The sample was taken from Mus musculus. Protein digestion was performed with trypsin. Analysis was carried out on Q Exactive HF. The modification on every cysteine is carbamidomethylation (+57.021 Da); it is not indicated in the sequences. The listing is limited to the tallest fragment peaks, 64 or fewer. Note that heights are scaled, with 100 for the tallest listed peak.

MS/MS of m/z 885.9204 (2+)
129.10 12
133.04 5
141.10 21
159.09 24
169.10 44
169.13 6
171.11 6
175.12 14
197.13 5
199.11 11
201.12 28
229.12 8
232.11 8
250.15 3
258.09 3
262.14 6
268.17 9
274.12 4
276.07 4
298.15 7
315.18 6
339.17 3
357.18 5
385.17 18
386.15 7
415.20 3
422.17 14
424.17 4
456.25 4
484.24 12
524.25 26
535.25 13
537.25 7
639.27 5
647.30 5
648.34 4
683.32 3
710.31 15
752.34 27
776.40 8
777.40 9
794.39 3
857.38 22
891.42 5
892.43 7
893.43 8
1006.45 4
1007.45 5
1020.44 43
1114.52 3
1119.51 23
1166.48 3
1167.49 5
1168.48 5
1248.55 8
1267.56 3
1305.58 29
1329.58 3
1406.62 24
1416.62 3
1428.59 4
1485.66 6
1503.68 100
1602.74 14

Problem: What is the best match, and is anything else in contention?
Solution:
1) APVPTGEVYFADSFDR (0.99)

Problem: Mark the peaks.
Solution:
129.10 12 none
133.04 5 none
141.10 21 a2
159.09 24 none
169.10 44 b2
169.13 6 internal-PV-CO
171.11 6 internal-PT-CO
175.12 14 y1
197.13 5 internal-PV
199.11 11 internal-PT
201.12 28 internal-EV-CO
229.12 8 internal-EV
232.11 8 none
250.15 3 b3-H2O
258.09 3 none
262.14 6 none
268.17 9 b3
274.12 4 none
276.07 4 none
298.15 7 none
315.18 6 none
339.17 3 none
357.18 5 none
385.17 18 internal-PTGE
386.15 7 none
415.20 3 none
422.17 14 none
424.17 4 none
456.25 4 none
484.24 12 internal-PTGEV
524.25 26 y4
535.25 13 none
537.25 7 none
639.27 5 y5
647.30 5 internal-PTGEVY
648.34 4 none
683.32 3 none
710.31 15 y6
752.34 27 y13++
776.40 8 none
777.40 9 none
794.39 3 none
857.38 22 y7
891.42 5 none
892.43 7 none
893.43 8 none
1006.45 4 none
1007.45 5 none
1020.44 43 y8
1114.52 3 none
1119.51 23 y9
1166.48 3 none
1167.49 5 none
1168.48 5 none
1248.55 8 y10
1267.56 3 none
1305.58 29 y11
1329.58 3 none
1406.62 24 y12
1416.62 3 none
1428.59 4 none
1485.66 6 y13-H2O
1503.68 100 y13
1602.74 14 y14

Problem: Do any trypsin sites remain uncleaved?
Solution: No, none.

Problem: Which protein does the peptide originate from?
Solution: Calnexin (Canx, P35564), residues 63 to 78.

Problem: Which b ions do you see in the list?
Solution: b2 and b3.